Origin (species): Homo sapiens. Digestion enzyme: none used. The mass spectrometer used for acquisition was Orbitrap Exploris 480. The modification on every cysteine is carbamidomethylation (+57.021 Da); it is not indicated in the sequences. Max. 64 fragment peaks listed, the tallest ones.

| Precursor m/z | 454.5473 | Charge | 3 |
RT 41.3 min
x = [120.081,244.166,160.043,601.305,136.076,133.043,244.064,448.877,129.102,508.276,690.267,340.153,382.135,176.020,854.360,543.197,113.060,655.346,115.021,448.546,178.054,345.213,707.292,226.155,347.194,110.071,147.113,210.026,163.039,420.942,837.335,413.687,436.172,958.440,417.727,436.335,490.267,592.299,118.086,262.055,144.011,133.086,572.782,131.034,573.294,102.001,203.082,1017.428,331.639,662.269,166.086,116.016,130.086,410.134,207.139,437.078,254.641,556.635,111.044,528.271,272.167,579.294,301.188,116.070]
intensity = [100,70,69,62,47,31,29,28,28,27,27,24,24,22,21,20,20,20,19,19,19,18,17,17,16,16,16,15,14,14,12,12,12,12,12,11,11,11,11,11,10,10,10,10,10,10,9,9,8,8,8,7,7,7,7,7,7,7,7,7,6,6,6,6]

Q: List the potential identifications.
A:
* CGERGFFYTPK | 99%

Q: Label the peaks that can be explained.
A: 120.081 (imm F); 129.102 (y1-H2O); 130.086 (y1-NH3); 133.043 (a1); 136.076 (imm Y); 147.113 (y1); 226.155 (y2-H2O); 244.166 (y2); 254.641 (y4++); 345.213 (y3); 448.546 (precursor-H2O+++); 448.877 (precursor-NH3+++); 490.267 (y4-H2O); 508.276 (y4); 543.197 (b5-NH3); 592.299 (y10-H2O++); 601.305 (y10++); 655.346 (y5); 690.267 (b6-NH3); 707.292 (b6); 837.335 (b7-NH3); 854.360 (b7); 1017.428 (b8)

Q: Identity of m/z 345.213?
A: The ion at m/z 345.213 is y3, corresponding to the last 3 residues (TPK), charge 1+.

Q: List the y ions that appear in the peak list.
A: y1, y2, y3, y4, y5 and y10.

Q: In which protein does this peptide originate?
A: Insulin, isoform 2 (INS-IGF2, F8WCM5), residues 43 to 53; number of other genes with the same peptide: 1.

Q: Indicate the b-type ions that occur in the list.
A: b6, b7 and b8.